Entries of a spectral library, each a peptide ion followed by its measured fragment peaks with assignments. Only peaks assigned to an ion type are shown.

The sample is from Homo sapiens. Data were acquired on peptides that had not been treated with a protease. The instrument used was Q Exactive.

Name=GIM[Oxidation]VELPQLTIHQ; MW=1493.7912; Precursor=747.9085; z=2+
# peak_mz | intensity (%) | Ion
143.118 | 9 | a2
171.113 | 11 | b2
183.149 | 5 | int(LP-CO)
211.144 | 8 | int(LP)
219.116 | 7 | int(M[Oxidation]V-CO)
226.119 | 5 | int(PQ)
247.110 | 8 | int(M[Oxidation]V)
261.125 | 5 | int(IM[Oxidation])
284.135 | 22 | y2
318.148 | 41 | b3
339.202 | 5 | int(LPQ)
376.155 | 6 | int(M[Oxidation]VE)
482.260 | 8 | b5-CH4SO
489.234 | 5 | int(IM[Oxidation]VE)
498.270 | 7 | y4
546.260 | 7 | b5
611.348 | 8 | y5
836.463 | 100 | y7
949.547 | 31 | y8
1078.593 | 19 | y9
1177.654 | 14 | y10
Posterior probability: 0.99